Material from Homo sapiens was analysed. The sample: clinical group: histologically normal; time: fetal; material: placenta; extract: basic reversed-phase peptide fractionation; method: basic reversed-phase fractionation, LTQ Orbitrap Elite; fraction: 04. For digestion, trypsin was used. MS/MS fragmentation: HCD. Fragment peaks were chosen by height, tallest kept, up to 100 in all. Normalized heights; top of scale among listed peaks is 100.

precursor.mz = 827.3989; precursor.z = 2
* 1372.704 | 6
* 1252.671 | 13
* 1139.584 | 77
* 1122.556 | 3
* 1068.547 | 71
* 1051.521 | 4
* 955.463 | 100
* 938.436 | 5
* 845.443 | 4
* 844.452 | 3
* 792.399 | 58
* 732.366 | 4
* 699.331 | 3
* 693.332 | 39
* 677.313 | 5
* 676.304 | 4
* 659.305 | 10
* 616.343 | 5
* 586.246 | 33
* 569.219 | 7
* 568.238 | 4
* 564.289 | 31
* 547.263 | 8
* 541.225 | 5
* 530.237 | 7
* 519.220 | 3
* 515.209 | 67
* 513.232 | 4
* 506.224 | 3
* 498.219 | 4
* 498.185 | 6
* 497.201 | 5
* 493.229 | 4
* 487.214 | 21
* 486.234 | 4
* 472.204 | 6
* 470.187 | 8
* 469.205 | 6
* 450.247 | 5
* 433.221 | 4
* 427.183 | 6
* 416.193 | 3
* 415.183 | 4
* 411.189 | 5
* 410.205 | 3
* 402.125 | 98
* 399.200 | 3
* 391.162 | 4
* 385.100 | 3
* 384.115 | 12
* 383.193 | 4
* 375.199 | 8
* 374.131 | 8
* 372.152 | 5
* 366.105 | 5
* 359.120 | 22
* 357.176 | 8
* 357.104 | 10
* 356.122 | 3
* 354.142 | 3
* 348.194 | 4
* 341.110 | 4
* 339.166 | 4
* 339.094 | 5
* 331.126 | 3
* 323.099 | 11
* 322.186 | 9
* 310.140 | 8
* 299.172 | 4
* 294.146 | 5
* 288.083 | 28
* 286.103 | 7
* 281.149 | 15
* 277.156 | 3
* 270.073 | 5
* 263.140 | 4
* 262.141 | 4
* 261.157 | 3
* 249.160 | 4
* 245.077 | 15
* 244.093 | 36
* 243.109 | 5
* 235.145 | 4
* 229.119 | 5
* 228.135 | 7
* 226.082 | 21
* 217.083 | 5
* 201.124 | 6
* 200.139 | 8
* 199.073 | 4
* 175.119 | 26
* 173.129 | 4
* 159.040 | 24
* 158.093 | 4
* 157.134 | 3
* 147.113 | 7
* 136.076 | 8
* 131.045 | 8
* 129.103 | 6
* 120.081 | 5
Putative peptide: [+43.0058]-DENLALYVENQFR
Match confidence: 99%
Bonds covered: 12 of 12 | Measured neutral mass: 1652.783 Da | Order not fixed by the main ion series: none
Annotation:
y7	955.463
b3	402.125
y9	1139.584
y8	1068.547
b4	515.209
y6	792.399
y5	693.332
internal EN	244.093
b5	586.246
y4	564.289
b2	288.083
y1	175.119
b1	159.040
internal EN-H2O	226.082
a4	487.214
y10	1252.671
b3-H2O	384.115
y2	322.186
a3	374.131
internal ENL	357.176
y4-NH3	547.263
Imm-Y	136.076
internal NL-CO	200.139
a1	131.045
b5-NH3	569.219
internal NL	228.135
internal VE-CO	201.124
b4-NH3	498.185
y7-NH3	938.436
b2-H2O	270.073
y3	450.247
internal VE	229.119
internal NQ	243.109
Imm-F	120.081
internal ENQ	372.152
b4-H2O	497.201
internal ALY	348.194
y3-NH3	433.221
y5-NH3	676.304
y1-NH3	158.093
internal YV-CO	235.145
b5-H2O	568.238
y8-NH3	1051.521
internal ENL-H2O	339.166
internal LY-CO	249.160
internal NLA	299.172
internal YV	263.140
internal ENQ-H2O	354.142
y9-NH3	1122.556
b6	699.331
internal LY	277.156
b3-NH3	385.100
internal ENQF	519.220
internal YVEN	506.224